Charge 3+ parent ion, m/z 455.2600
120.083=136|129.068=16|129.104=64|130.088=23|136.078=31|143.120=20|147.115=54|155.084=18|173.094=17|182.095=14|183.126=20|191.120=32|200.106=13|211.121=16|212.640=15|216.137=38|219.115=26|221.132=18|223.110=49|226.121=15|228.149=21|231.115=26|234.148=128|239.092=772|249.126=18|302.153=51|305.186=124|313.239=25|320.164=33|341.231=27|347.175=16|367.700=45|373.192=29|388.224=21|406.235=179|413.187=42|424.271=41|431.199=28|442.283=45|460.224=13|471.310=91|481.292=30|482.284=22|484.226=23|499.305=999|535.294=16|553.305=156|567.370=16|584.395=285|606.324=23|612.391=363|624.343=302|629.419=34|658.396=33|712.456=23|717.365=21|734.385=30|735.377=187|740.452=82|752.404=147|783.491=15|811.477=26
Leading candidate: RAITGIQAFTASK
Posterior probability: 90%
Close rivals: none found
Modified residues: none
Calculated mass: 1362.7619 Da
Source protein: Glutaryl-CoA dehydrogenase, mitochondrial (GCDH, Q92947)
Position in protein: 426-438
Protein's organism: Homo sapiens
Measured neutral mass: 1362.758 Da
Interpreted peaks:
120.083=136 "imm(F)"|129.068=16 "none"|129.104=64 "y1-H2O"|130.088=23 "y1-NH3"|136.078=31 "none"|143.120=20 "none"|147.115=54 "y1"|155.084=18 "int(TA-H2O)"|173.094=17 "int(TA)"|182.095=14 "none"|183.126=20 "none"|191.120=32 "int(AF-CO)"|200.106=13 "int(QA)"|211.121=16 "b2-NH3"|212.640=15 "b4-H2O++"|216.137=38 "y2-H2O"|219.115=26 "int(AF)"|221.132=18 "int(FT-CO)"|223.110=49 "none"|226.121=15 "none"|228.149=21 "b2"|231.115=26 "int(FT-H2O)"|234.148=128 "y2"|239.092=772 "none"|249.126=18 "int(FT)"|302.153=51 "int(AFT-H2O)"|305.186=124 "y3"|313.239=25 "a3"|320.164=33 "int(AFT)"|341.231=27 "b3"|347.175=16 "int(QAF)"|367.700=45 "y7-H2O++"|373.192=29 "none"|388.224=21 "y4-H2O"|406.235=179 "y4"|413.187=42 "none"|424.271=41 "b4-H2O"|431.199=28 "none"|442.283=45 "b4"|460.224=13 "none"|471.310=91 "a5"|481.292=30 "b5-H2O"|482.284=22 "none"|484.226=23 "none"|499.305=999 "b5"|535.294=16 "y5-H2O"|553.305=156 "y5"|567.370=16 "none"|584.395=285 "a6"|606.324=23 "none"|612.391=363 "b6"|624.343=302 "y6"|629.419=34 "none"|658.396=33 "none"|712.456=23 "a7"|717.365=21 "none"|734.385=30 "y7-H2O"|735.377=187 "y7-NH3"|740.452=82 "b7"|752.404=147 "y7"|783.491=15 "none"|811.477=26 "none"

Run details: Sample from Homo sapiens. Spectra were acquired by HCD fragmentation.